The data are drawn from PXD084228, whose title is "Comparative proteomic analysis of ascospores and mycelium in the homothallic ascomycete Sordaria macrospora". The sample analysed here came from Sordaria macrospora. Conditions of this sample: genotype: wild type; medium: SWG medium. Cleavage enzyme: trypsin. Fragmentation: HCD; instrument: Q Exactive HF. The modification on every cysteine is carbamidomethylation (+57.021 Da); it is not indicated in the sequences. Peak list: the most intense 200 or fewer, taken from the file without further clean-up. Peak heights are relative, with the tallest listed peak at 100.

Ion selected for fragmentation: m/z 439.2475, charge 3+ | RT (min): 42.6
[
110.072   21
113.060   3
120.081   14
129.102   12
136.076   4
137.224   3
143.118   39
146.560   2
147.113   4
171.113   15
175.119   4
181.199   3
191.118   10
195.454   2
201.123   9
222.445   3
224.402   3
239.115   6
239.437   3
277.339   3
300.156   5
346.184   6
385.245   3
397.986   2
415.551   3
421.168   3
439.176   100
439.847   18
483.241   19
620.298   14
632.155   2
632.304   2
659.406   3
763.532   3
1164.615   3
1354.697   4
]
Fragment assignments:
- 110.072: immonium H
- 143.118: a2
- 171.113: b2
- 175.119: y1
- 300.156: int(GLE)
- 346.184: y3
- 483.241: y4
- 620.298: y5
Proposed peptide: GIIGLEIHHGNR
Confidence: good, 90%
Share of listed intensity explained: 35% | Bond coverage: 5 of 11 | Protein match: Large ribosomal subunit protein uL6 alpha-beta domain-containing protein (SMACR_04274, A0A8S9A2S4) | Residues: 51-62 | Order taken from the database: G1-I2, I3-I7, G10-N11